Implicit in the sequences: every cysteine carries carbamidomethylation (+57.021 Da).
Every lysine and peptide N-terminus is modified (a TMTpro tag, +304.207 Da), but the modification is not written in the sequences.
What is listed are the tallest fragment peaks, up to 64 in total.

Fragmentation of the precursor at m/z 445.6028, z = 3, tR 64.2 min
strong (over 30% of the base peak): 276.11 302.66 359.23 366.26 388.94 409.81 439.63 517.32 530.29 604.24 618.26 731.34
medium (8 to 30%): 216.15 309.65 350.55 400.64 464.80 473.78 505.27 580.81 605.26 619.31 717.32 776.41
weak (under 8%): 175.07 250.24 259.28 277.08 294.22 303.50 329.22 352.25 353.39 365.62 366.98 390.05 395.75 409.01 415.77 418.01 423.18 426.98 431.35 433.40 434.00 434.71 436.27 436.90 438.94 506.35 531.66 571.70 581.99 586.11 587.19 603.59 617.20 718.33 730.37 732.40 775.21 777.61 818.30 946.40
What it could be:
- EALISQLTR - 99%
Monoisotopic mass: 1333.7890 Da | Matched intensity: 84% | Cleavages seen: 7 of 8 | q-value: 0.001 | Stretches of unproven order: E1-A2
Ions assigned:
y1	175.07
y2	276.11
y4	517.32
y4 2+	259.28
y5	604.24
y5 2+	302.66
y6	717.32
y6 2+	359.23
y7 2+	415.77
b2	505.27
b3	618.26
b3 2+	309.65
b4	731.34
b4 2+	366.26
b5 2+	409.81
b6 2+	473.78
b7 2+	530.29
b8 2+	580.81
y4-H2O 2+	250.24
y5-NH3	587.19
b5-H2O 2+	400.64
b6-H2O 2+	464.80
y6-NH3 2+ or y6-H2O 2+	350.55
p-H2O 3+	439.63
b2 isotope	506.35
y5 isotope	605.26
b3 isotope	619.31
y6 isotope	718.33
b4 isotope	732.40

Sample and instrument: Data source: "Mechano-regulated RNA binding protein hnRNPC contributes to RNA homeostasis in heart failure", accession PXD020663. Organism of origin: Homo sapiens. The study asks how extracellular matrix remodelling in heart failure changes the RNA-binding protein hnRNPC, its localisation to the sarcomeric Z-disk, and alternative splicing. The proteomics part uses hnRNPC immunoprecipitation and TMT-labelled quantitative proteomics. Digestion enzyme: trypsin. Fragmentation: CID; instrument: Orbitrap Fusion Lumos. The fragment scans are low resolution (about ±0.5 m/z).